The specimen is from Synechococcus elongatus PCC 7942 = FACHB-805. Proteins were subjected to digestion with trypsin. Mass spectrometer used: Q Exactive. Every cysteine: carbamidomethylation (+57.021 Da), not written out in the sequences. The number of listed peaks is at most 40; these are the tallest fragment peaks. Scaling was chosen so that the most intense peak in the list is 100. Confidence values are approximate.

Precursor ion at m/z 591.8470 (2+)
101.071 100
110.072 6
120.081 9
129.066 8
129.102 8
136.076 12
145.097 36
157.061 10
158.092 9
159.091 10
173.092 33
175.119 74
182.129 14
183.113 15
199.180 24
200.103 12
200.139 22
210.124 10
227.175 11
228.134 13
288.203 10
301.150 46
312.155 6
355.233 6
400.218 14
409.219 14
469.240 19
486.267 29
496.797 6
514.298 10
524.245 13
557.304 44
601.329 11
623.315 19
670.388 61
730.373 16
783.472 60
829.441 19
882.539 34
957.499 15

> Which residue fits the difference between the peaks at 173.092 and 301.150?
The gap is 128.058, which matches glutamine (Q), residue mass 128.059.

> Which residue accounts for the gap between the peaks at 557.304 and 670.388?
The two peaks differ by 113.084; this matches leucine or isoleucine (L/I), residue mass 113.084.

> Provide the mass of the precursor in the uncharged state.
Neutral mass: 1181.679 Da; formula: (m/z − 1.00728) × 2.

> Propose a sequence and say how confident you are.
- TAQVILAPVDR	confident, 99%

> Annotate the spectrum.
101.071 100 imm Q
110.072 6 ?
120.081 9 ?
129.066 8 ?
129.102 8 ?
136.076 12 ?
145.097 36 a2
157.061 10 ?
158.092 9 y1-NH3
159.091 10 ?
173.092 33 b2
175.119 74 y1
182.129 14 ?
183.113 15 ?
199.180 24 int(IL-CO)
200.103 12 int(AQ)
200.139 22 int(QV-CO)
210.124 10 ?
227.175 11 int(IL)
228.134 13 int(QV)
288.203 10 ?
301.150 46 b3
312.155 6 int(PVD)
355.233 6 ?
400.218 14 b4
409.219 14 ?
469.240 19 y4-NH3
486.267 29 y4
496.797 6 y9-H2O^2
514.298 10 ?
524.245 13 ?
557.304 44 y5
601.329 11 ?
623.315 19 ?
670.388 61 y6
730.373 16 ?
783.472 60 y7
829.441 19 ?
882.539 34 y8
957.499 15 ?